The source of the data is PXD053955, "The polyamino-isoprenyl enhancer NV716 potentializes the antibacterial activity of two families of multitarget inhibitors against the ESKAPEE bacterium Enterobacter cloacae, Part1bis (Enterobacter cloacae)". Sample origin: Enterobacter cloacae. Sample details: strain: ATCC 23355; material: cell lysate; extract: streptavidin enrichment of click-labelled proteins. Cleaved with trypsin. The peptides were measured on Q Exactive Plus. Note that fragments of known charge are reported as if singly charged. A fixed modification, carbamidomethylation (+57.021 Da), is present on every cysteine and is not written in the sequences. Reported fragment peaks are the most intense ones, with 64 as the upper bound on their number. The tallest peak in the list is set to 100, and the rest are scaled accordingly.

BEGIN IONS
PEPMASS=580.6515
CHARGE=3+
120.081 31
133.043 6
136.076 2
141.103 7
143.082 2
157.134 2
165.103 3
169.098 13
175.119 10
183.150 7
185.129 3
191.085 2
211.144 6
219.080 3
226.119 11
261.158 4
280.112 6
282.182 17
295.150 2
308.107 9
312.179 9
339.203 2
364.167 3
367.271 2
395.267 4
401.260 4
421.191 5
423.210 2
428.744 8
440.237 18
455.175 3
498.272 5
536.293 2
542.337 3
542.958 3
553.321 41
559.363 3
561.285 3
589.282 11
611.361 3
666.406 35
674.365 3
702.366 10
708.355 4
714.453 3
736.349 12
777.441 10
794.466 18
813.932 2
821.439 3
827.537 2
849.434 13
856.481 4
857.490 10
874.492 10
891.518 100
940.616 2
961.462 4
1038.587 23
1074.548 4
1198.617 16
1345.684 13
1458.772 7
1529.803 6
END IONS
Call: LPALFCFPQILQHR
Probability correct: 0.99
Runners-up: none
PTMs: only the fixed ones
Elemental formula: C82H126N22O18S
Theoretical neutral mass: 1738.9341 Da
Precursor mass error: -0.8 ppm
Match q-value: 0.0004
Assignments: 891.518 -> y7+; 553.321 -> y4+; 666.406 -> y5+; 120.081 -> Imm-F; 1038.587 -> y8+; 440.237 -> y3+; 794.466 -> y6+; 282.182 -> b3+; 1198.617 -> y9+; 169.098 -> int. PA; 1345.684 -> y10+; 849.434 -> b7+; 736.349 -> int. PALFCF; 226.119 -> int. PQ; 589.282 -> int. PALFC; 874.492 -> y7-NH3+; 175.119 -> y1+; 777.441 -> y6-NH3+; 702.366 -> b6+; 308.107 -> int. FC; 312.179 -> y2+; 1458.772 -> y11+; 183.150 -> a2+; 141.103 -> int. PA-CO; 211.144 -> b2+; 280.112 -> int. FC-CO; 1529.803 -> y12+; 133.043 -> Imm-C(cam); 421.191 -> int. LFC; 1074.548 -> b9+; 395.267 -> b4+; 261.158 -> int. LF; 542.958 -> y13+++; 821.439 -> a7+; 542.337 -> b5+; 455.175 -> int. FCF; 185.129 -> int. AL; 367.271 -> a4+; 157.134 -> int. AL-CO; 339.203 -> int. PQI; 295.150 -> y2-NH3+; 813.932 -> y13++; 423.210 -> y3-NH3+; 536.293 -> y4-NH3+